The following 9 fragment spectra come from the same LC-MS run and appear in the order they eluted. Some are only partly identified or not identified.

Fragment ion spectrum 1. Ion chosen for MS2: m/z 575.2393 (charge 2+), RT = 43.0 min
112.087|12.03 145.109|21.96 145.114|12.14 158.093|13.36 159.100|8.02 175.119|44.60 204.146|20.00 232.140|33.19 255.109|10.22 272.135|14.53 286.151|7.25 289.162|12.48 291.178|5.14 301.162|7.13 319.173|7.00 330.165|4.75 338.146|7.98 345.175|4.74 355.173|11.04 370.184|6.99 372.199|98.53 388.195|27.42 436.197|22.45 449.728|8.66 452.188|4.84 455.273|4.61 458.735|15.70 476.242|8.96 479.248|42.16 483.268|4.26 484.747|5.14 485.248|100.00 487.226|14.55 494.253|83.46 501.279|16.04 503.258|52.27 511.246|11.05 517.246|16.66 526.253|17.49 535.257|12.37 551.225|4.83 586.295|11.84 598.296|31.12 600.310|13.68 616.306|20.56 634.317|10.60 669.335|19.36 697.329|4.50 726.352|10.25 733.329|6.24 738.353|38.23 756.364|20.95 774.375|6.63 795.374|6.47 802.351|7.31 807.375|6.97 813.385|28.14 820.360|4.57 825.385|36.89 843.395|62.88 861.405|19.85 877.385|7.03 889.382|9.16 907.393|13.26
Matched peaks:
imm(R-NH3): 112.087
tag ion: 145.109
y1-NH3: 158.093
y1: 175.119
a1: 204.146
b1: 232.140
y2-NH3: 272.135
y2: 289.162
a2: 291.178
b2-H2O: 301.162
b2: 319.173
y3-CH4SO: 372.199
b3-H3PO4: 388.195
y3: 436.197
y4-CH4SO: 487.226
b4-H3PO4: 501.279
precursor-H3PO4++: 526.253
y4: 551.225
y5-CH4SO: 600.310
b5-H3PO4: 616.306
y6-H3PO4: 733.329
y7-H3PO4: 820.360
b7-H3PO4: 877.385
Rank 1: [+144.1021]-SSS[+79.9663]LDM[+15.9949]NR
How sure: 0.98
Modifications: an iTRAQ 4-plex tag on the N-terminus, phosphorylation on S3 and oxidation on M6 | Explained intensity: 36% | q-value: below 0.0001

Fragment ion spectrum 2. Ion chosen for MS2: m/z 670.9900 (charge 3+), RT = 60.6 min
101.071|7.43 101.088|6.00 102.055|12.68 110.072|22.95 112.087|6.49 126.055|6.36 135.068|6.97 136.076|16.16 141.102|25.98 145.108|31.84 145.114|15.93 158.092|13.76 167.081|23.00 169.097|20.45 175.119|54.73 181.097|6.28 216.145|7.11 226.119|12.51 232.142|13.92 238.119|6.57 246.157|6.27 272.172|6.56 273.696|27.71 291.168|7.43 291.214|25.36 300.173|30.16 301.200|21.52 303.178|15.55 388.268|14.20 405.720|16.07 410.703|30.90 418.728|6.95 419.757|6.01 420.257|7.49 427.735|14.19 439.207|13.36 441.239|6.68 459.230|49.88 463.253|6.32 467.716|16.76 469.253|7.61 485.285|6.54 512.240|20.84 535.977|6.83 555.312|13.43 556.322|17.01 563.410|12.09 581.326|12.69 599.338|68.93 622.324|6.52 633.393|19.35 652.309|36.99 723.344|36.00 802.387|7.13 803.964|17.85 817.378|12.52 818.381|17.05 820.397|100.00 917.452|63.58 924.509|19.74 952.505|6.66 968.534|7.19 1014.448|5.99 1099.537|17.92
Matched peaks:
imm(R-NH3): 112.087
internal-AP-CO: 141.102
tag ion: 145.108
y1-NH3: 158.092
internal-AP: 169.097
y1: 175.119
internal-PAG: 226.119
b4-H3PO4++: 300.173
y8++: 410.703
b7-H3PO4++: 427.735
b6-H2O++: 439.207
y9++: 459.230
b8-H3PO4++: 463.253
b7-H2O++: 467.716
b8++: 512.240
b4-H3PO4: 599.338
y6: 652.309
y7: 723.344
y8-H2O: 802.387
y8: 820.397
y9: 917.452
Rank 1: [+144.1021]-RNTT[+79.9663]PTGAAPPAGMTSTR
How sure: 0.80
Other contenders: [+144.1021]-RNT[+79.9663]TPTGAAPPAGMTSTR, probability 0.10
Positional isomers that this scan does not fully resolve.

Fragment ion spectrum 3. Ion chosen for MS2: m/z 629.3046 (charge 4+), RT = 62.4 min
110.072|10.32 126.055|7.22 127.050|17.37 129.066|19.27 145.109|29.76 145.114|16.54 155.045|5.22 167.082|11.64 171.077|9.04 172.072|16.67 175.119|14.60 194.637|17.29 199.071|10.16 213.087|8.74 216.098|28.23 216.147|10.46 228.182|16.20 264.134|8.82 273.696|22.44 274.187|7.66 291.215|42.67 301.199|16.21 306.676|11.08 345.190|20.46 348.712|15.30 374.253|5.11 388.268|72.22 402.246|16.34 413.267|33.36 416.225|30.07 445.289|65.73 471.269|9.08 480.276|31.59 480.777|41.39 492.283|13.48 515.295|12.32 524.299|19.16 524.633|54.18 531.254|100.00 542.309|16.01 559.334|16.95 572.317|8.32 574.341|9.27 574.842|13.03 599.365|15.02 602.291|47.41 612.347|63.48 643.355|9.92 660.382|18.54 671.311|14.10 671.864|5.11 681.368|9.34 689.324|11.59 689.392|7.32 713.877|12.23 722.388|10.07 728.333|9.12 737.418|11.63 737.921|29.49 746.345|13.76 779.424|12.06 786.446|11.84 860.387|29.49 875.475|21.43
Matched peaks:
tag ion: 145.109
internal-GN: 172.072
y2++: 194.637
internal-PD: 213.087
internal-TN: 216.098
b1: 216.147
y1-NH3: 274.187
y1: 291.215
b2: 345.190
internal-TK[+144.1021]: 374.253
y2: 388.268
internal-K[+144.1021]E: 402.246
b3: 416.225
y3: 445.289
b4: 531.254
y4-NH3: 542.309
y4: 559.334
b5: 602.291
y5-NH3: 643.355
y5: 660.382
b6-H2O: 671.311
y10-H3PO4++: 671.864
b6: 689.324
y11-H3PO4++: 722.388
b7-H2O: 728.333
b7: 746.345
b8: 860.387
Rank 1: [+144.1021]-AEADASGNLTK[+144.1021]ES[+79.9663]PDTNGPK[+144.1021]
How sure: 0.98
Modifications: an iTRAQ 4-plex tag on the N-terminus, an iTRAQ 4-plex tag on K11, phosphorylation on S13 and an iTRAQ 4-plex tag on K20 | Explained intensity: 51%

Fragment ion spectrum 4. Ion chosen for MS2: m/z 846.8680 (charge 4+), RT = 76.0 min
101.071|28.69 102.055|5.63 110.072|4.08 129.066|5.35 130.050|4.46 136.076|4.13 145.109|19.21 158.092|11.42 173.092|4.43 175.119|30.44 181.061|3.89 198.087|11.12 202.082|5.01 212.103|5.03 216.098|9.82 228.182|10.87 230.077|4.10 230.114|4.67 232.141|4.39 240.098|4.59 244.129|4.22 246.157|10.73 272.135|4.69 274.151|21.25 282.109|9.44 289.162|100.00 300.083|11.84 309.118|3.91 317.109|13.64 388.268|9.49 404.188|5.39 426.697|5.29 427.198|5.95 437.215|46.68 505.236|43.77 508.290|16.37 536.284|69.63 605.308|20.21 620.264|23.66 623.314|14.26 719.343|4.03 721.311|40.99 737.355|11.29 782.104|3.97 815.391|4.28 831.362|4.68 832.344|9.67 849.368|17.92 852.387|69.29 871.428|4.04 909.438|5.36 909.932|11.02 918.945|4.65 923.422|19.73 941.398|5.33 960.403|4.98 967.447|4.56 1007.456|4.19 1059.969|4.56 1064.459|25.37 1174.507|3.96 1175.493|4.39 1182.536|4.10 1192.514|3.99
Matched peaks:
imm(Q): 101.071
imm(E): 102.055
imm(Y): 136.076
tag ion: 145.109
y1-NH3: 158.092
internal-AT: 173.092
y1: 175.119
internal-QS-H2O: 198.087
internal-SN: 202.082
internal-TQ-H2O: 212.103
internal-QS: 216.098
internal-ND: 230.077
internal-TQ: 230.114
y2: 232.141
a1: 246.157
y3-NH3: 272.135
b1: 274.151
y3: 289.162
internal-SND: 317.109
y4: 404.188
b2: 437.215
y5: 505.236
a3: 508.290
b3: 536.284
b4-H2O: 605.308
y6: 620.264
b4: 623.314
b5-H2O: 719.343
y7: 721.311
b5: 737.355
y8-H2O: 831.362
y8-NH3: 832.344
y8: 849.368
b6: 852.387
y15-H2O++: 909.438
y15-NH3++: 909.932
b7: 923.422
y9-NH3: 960.403
y16-NH3++: 967.447
y10: 1064.459
y11-H2O: 1174.507
y11-NH3: 1175.493
y20-H3PO4++: 1182.536
y11: 1192.514
Rank 1: [+144.1021]-EYVSNDATQS[+79.9663]DDEEK[+144.1021]LQSQQTDTDGGR
How sure: 0.70
Other contenders: [+144.1021]-EYVSNDAT[+79.9663]QSDDEEK[+144.1021]LQSQQTDTDGGR, probability 0.25
Positional isomers that this scan does not fully resolve.

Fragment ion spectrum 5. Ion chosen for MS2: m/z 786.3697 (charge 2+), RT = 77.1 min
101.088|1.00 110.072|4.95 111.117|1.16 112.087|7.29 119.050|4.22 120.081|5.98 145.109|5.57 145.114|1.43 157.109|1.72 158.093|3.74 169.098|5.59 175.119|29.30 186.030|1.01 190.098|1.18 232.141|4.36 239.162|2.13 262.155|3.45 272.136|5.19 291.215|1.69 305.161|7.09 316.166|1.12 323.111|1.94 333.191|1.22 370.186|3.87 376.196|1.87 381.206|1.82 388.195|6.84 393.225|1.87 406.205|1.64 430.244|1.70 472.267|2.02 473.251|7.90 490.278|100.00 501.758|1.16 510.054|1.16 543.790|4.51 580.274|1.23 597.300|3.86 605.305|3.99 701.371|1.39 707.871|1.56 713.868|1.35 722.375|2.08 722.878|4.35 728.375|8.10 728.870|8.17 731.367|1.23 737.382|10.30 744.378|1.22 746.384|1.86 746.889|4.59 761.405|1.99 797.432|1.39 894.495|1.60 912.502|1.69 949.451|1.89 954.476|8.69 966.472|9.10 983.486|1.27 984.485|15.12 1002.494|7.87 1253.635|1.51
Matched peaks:
imm(R-NH3): 112.087
imm(F): 120.081
tag ion: 145.109
y1-H2O: 157.109
y1-NH3: 158.093
internal-PA: 169.098
y1: 175.119
b1: 232.141
internal-DR: 272.136
y2-NH3: 305.161
internal-PAF: 316.166
y3-NH3: 376.196
y6++: 381.206
b3-H3PO4: 388.195
y3: 393.225
y4-H2O: 472.267
y4-NH3: 473.251
y4: 490.278
y9++: 543.790
internal-PLDRD: 597.300
y5: 605.305
precursor-H3PO4++: 737.382
y6-NH3: 744.378
y6: 761.405
b8-H3PO4: 984.485
Rank 1: [+144.1021]-SSS[+79.9663]PLDRDPAFR
How sure: 0.85
Other contenders: [+144.1021]-SS[+79.9663]SPLDRDPAFR, probability 0.10
Positional isomers that this scan does not fully resolve.
Modifications: an iTRAQ 4-plex tag on the N-terminus and phosphorylation on S3 | Explained intensity: 69%

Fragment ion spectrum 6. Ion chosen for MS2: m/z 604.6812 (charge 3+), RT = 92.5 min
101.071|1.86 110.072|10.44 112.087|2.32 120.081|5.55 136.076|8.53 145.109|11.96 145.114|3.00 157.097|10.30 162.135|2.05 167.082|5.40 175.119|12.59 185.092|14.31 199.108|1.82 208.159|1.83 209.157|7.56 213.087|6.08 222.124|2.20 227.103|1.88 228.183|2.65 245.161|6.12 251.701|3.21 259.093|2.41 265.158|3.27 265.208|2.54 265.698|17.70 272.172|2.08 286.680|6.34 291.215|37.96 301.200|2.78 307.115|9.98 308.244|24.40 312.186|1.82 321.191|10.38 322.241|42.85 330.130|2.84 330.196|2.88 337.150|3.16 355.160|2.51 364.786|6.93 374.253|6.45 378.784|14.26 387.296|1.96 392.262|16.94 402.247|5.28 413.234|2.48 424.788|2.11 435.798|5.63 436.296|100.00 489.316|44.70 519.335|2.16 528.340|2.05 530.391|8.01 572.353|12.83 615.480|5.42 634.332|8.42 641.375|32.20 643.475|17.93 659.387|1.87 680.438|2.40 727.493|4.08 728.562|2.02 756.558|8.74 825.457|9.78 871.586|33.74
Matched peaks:
tag ion: 145.109
internal-PS-CO: 157.097
internal-PS-H2O: 167.082
internal-PS: 185.092
internal-PT: 199.108
b1++: 209.157
internal-DP: 213.087
y3++: 245.161
b2++: 265.698
y4-H3PO4++: 286.680
y1: 291.215
b3++: 322.241
y5-H3PO4++: 330.196
y2-H2O: 374.253
b4++: 378.784
y2: 392.262
b5++: 436.296
y3: 489.316
b7-H2O++: 519.335
b7++: 528.340
b2: 530.391
y4-H3PO4: 572.353
a3: 615.480
b3: 643.475
y5-H3PO4: 659.387
a4: 728.562
b4: 756.558
b5: 871.586
Rank 1: [+144.1021]-K[+144.1021]LLLDPSST[+79.9663]PTK[+144.1021]
How sure: 0.98
Modifications: an iTRAQ 4-plex tag on the N-terminus, an iTRAQ 4-plex tag on K1, phosphorylation on T9 and an iTRAQ 4-plex tag on K12 | Explained intensity: 68%

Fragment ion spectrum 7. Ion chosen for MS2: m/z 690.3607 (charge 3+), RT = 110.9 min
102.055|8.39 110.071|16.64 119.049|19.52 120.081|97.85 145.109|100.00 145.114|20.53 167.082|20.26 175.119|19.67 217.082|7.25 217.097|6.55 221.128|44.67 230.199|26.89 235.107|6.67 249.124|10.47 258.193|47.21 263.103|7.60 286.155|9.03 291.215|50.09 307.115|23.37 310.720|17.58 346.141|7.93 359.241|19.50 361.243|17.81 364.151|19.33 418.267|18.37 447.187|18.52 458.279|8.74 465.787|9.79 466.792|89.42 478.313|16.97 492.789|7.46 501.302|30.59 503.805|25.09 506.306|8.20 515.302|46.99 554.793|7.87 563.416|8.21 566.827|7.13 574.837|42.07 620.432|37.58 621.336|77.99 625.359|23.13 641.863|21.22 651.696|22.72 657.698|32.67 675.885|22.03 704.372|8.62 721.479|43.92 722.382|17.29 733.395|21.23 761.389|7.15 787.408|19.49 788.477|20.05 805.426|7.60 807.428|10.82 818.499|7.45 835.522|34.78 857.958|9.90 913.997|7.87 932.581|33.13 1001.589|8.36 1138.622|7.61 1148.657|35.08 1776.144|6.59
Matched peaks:
imm(F): 120.081
tag ion: 145.109
internal-DT: 217.082
internal-TF-CO: 221.128
a1: 230.199
internal-FD-CO: 235.107
internal-TF: 249.124
b1: 258.193
internal-FD: 263.103
y1: 291.215
y3++: 310.720
internal-TFD-H2O: 346.141
b2: 359.241
y4++: 361.243
internal-TFD: 364.151
y5++: 418.267
y6-NH3++: 458.279
y6++: 466.792
a3: 478.313
y7-H3PO4++: 501.302
b3: 506.306
y2: 563.416
y8-H3PO4++: 574.837
y3: 620.432
b4: 621.336
y9-H3PO4++: 625.359
precursor-H3PO4+++: 657.698
y10-H3PO4++: 675.885
b5-H2O: 704.372
y4: 721.479
b5: 722.382
y11-H3PO4++: 733.395
b6-H2O: 805.426
y5-NH3: 818.499
y5: 835.522
y6: 932.581
y7-H3PO4: 1001.589
y8-H3PO4: 1148.657
Rank 1: [+144.1021]-LTFDTTFS[+79.9663]PNTGK[+144.1021]K[+144.1021]
How sure: 0.99
Modifications: an iTRAQ 4-plex tag on the N-terminus, phosphorylation on S8, an iTRAQ 4-plex tag on K13 and an iTRAQ 4-plex tag on K14 | Explained intensity: 74% | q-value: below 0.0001

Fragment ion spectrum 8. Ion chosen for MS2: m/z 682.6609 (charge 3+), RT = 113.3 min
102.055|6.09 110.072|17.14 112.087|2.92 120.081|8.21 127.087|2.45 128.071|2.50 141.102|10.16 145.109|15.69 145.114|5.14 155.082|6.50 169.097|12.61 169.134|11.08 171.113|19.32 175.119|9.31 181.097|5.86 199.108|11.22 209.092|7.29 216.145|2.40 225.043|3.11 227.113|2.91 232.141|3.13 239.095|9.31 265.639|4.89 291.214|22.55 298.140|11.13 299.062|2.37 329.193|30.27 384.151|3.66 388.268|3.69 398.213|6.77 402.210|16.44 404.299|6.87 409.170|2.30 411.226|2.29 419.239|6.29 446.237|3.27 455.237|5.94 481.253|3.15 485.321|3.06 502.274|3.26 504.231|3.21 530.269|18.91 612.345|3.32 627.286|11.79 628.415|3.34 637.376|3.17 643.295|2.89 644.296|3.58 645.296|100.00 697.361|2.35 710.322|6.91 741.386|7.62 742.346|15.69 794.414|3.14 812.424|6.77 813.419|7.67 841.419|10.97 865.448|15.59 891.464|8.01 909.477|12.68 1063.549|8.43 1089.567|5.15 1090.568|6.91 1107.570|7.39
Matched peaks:
imm(E): 102.055
imm(R-NH3): 112.087
internal-PG-CO: 127.087
internal-PA-CO: 141.102
tag ion: 145.109
internal-PG: 155.082
internal-PA: 169.097
internal-PT-CO: 171.113
y1: 175.119
internal-PT-H2O: 181.097
internal-PT: 199.108
b1: 216.145
y2: 232.141
internal-PAE: 298.140
y3: 329.193
y4-H3PO4: 398.213
b3: 402.210
internal-PAEL: 411.226
a4: 502.274
y9++: 504.231
b4: 530.269
y6-H3PO4: 612.345
b5-H2O: 627.286
b5: 645.296
y6: 710.322
y7-H3PO4: 741.386
b6: 742.346
y8-H3PO4: 812.424
a7: 813.419
b7: 841.419
y9-H3PO4: 909.477
y11-H3PO4: 1107.570
Rank 1: [+144.1021]-AGEQDPVPTPAELTS[+79.9663]PGR
How sure: 0.98
Modifications: an iTRAQ 4-plex tag on the N-terminus and phosphorylation on S15 | Explained intensity: 66%

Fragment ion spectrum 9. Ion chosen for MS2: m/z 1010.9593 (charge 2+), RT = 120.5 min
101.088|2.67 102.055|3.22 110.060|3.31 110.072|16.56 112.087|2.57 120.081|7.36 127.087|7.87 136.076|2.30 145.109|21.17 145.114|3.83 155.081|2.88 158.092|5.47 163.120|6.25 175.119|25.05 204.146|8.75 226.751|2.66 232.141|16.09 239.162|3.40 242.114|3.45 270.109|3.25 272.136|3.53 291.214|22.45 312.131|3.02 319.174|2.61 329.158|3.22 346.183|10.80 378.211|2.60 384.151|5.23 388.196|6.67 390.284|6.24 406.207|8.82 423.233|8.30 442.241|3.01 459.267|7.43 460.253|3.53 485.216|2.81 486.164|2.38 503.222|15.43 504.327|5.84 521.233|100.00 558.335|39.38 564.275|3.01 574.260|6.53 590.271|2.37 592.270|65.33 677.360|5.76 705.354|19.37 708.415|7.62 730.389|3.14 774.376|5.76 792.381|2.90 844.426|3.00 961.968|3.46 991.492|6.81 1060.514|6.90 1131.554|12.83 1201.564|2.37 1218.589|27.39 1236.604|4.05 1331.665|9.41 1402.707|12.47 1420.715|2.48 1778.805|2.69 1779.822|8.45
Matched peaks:
imm(R-NH3): 112.087
imm(F): 120.081
tag ion: 145.109
y1-NH3: 158.092
y1: 175.119
a1: 204.146
b1: 232.141
y2-NH3: 272.136
b2: 319.174
y3-NH3: 329.158
y3: 346.183
a3: 378.211
b3-H2O: 388.196
b3: 406.207
y4-NH3: 442.241
y4: 459.267
b4-H2O: 503.222
b4: 521.233
y5: 558.335
a5: 564.275
b5-H2O: 574.260
b5: 592.270
a6: 677.360
b6: 705.354
y7: 730.389
b7-H2O: 774.376
b7: 792.381
y8: 844.426
precursor-H3PO4++: 961.968
y9: 991.492
y10-H3PO4: 1060.514
y11-H3PO4: 1131.554
y12-H3PO4: 1218.589
y13-H3PO4: 1331.665
y14-H3PO4: 1402.707
Rank 1: [+144.1021]-SSSDALSAS[+79.9663]FNGDVLGNR
How sure: 0.99
Modifications: an iTRAQ 4-plex tag on the N-terminus and phosphorylation on S9 | Explained intensity: 76% | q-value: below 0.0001

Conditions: Organism(s): Mus musculus. The study asks how type I interferon (IFN-α) changes protein phosphorylation in the brain. Primary mouse microglia and astrocytes were treated with IFN-α for 0, 5, 15 and 30 min, and cerebella of transgenic GIFN39 mice with brain-targeted IFN-α production were compared with wild-type mice. Conditions were multiplexed with isobaric labels, and peptides were split into phospho-enriched and non-phosphorylated populations with HILIC fractionation. The enzyme used for digestion was trypsin. Recorded on Q Exactive.